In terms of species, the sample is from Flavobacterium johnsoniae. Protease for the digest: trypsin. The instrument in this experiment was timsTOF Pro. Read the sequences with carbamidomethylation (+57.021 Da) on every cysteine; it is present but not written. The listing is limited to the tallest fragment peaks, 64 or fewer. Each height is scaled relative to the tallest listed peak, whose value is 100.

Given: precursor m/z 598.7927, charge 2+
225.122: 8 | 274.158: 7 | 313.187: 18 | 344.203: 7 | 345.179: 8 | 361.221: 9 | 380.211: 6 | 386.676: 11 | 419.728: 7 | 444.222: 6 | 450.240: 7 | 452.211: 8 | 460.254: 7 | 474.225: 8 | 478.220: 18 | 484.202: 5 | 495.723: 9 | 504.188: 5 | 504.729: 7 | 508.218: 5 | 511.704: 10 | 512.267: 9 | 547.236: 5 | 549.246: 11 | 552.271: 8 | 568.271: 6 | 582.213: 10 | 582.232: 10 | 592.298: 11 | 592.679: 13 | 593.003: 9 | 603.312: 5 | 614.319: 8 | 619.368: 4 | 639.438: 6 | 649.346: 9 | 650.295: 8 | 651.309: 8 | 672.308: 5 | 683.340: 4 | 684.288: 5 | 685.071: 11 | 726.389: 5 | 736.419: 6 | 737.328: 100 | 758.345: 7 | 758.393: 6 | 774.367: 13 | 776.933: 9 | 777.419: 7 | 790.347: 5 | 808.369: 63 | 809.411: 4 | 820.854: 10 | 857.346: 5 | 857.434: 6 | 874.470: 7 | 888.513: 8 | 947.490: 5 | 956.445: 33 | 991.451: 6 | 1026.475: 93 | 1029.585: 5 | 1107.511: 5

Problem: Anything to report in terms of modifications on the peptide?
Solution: Negative.

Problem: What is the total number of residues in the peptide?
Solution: It contains 12 residues.

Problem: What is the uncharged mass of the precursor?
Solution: 1195.571 Da, which is the difference m/z − 1.00728 multiplied by 2.

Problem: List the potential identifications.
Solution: AVAFASTAESDK
Confidence: very strong
Runners-up: nothing close

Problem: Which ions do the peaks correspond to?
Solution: 478.220 (y4); 549.246 (y5 +A); 650.295 (y6 +T); 737.328 (y7 +S); 808.369 (y8 +A); 1026.475 (y10 +AF); 460.254 (b5); 790.347 (y8-H2O); 504.729 (y10-H2O(2+)); 1107.511 (y11-H2O)

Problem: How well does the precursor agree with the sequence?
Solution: That is an error of -1.0 ppm, since the calculated m/z is 598.7933.